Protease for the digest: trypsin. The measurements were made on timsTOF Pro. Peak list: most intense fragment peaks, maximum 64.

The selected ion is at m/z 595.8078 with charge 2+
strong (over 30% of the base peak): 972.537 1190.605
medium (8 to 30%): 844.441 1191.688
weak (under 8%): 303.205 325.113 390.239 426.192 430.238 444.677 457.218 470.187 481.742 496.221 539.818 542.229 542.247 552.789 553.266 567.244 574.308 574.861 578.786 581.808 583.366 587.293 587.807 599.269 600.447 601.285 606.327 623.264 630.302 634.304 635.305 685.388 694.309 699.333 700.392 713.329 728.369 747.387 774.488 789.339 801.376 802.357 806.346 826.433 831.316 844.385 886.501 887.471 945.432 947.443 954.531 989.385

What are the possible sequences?
SMKPIEDSGVK - 0.99

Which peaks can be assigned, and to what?
303.205	y3
390.239	y4
634.304	y6
747.387	y7
844.441	y8
972.537	y9
801.376	b7
945.432	b9
826.433	y8-H2O
954.531	y9-H2O
587.293	precursor-NH3²⁺
1190.605	precursor
542.247	internal-PIEDS
599.269	internal-PIEDSG

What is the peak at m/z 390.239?
Identity of m/z 390.239: y4 - the last 4 residues (SGVK), charge 1+.

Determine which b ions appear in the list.
b7 and b9.

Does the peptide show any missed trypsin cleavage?
There are none.